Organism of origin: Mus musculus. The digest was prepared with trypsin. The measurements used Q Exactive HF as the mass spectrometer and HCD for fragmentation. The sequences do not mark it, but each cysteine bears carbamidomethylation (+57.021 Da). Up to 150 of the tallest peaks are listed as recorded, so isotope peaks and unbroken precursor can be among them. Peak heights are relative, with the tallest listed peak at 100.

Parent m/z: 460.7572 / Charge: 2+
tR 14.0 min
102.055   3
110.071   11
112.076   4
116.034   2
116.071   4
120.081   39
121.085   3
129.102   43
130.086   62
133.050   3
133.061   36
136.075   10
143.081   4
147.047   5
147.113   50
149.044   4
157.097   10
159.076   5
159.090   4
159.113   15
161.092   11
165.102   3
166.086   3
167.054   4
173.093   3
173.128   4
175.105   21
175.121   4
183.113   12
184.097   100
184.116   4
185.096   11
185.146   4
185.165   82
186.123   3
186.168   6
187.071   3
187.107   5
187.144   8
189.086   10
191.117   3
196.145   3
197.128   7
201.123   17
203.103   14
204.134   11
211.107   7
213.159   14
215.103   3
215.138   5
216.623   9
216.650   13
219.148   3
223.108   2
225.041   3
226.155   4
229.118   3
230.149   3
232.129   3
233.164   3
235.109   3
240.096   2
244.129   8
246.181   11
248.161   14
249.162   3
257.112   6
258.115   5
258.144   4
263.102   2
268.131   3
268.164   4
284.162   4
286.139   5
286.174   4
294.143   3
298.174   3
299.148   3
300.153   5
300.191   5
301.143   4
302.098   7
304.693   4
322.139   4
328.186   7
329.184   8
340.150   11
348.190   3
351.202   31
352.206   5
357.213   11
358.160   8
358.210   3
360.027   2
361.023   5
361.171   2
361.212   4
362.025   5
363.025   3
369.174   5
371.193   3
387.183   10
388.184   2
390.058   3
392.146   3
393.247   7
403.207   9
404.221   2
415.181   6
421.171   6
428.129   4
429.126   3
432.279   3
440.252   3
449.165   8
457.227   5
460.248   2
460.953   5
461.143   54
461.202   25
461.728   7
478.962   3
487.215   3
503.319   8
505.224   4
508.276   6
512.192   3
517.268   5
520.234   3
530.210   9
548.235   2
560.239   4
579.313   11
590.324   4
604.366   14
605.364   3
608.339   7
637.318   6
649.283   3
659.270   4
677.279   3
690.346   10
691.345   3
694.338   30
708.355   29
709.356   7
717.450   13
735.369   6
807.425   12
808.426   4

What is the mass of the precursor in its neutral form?
From (m/z − 1.00728) × 2 we get 919.500 Da.

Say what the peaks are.
| m/z | ion |
|---|---|
| 147.11 | y1+ +K |
| 204.13 | y2+ +G |
| 351.20 | y3+ +F |
| 579.31 | y4+ +K[Succinyl] |
| 708.36 | y5+ +E |
| 807.43 | y6+ +V |
| 213.16 | b2+ +LV |
| 129.10 | y1-H2O+ |
| 130.09 | y1-NH3+ |
| 186.12 | y2-H2O+ |
| 187.11 | y2-NH3+ |
| 690.35 | y5-H2O+ |
| 185.17 | a2+ |
| 457.23 | internal VEK[Succinyl] |
| 102.06 | immonium E |
| 120.08 | immonium F |
| 121.09 | immonium F isotope |
| 186.17 | a2+ isotope |
| 352.21 | y3+ isotope |
| 691.35 | y5-H2O+ isotope |
| 709.36 | y5+ isotope |
| 808.43 | y6+ isotope |

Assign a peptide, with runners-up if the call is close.
LVEK[Succinyl]FGK - confident

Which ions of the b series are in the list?
b2.

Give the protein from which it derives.
Serine/threonine-protein phosphatase 2A 65 kDa regulatory subunit A alpha isoform (Ppp2r1a, Q76MZ3), residues 469 to 475.

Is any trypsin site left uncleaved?
No, none.

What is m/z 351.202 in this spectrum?
The peak at m/z 351.202 is y3+: the last 3 residues (FGK), charge 1+.